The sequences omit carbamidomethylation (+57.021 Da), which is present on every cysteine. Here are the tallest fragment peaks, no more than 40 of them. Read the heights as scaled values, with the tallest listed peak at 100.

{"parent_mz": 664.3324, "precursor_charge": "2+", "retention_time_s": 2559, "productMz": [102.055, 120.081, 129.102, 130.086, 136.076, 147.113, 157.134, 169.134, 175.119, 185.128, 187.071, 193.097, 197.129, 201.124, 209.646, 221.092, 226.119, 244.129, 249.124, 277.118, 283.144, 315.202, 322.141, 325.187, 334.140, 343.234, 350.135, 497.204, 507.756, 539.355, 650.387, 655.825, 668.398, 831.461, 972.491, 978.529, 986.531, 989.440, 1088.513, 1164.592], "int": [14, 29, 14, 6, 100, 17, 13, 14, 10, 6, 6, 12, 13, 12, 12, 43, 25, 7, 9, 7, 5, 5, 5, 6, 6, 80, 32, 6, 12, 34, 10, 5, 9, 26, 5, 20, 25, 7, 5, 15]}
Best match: YGEFYEPVPVK
Confidence: 99%
Modified residues: none
Formula: C65H90N12O18
Mass error: +0.5 ppm
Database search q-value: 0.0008
Taxon: Synechocystis sp.
Peptide ends: one end was not made by the enzyme
Peak annotations: 102.055 imm E; 120.081 imm F; 129.102 y1-H2O+; 130.086 y1-NH3+; 136.076 imm Y; 147.113 y1+; 169.134 internal-PV-CO; 187.071 internal-GE; 193.097 a2+; 197.129 internal-PV; 221.092 b2+; 249.124 internal-EF-CO; 277.118 internal-EF; 322.141 a3+; 334.140 internal-GEF; 343.234 y3+; 350.135 b3+; 497.204 b4+; 539.355 y5+; 650.387 y6-H2O+; 655.825 parent-NH3++; 668.398 y6+; 831.461 y7+; 978.529 y8+; 1164.592 y10+

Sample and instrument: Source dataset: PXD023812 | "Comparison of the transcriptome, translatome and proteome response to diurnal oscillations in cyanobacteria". The specimen is from Synechocystis sp. PCC 6803 substr. GT-I. Sample details: strain: PCC 6803 substrain GT-I; material: cells; medium: BG-11; setting: turbidostat photobioreactor, artificial day-night light regime, 7% CO2. Digestion of the proteins employed trypsin. The spectra come from Q Exactive HF, and fragmentation was by HCD.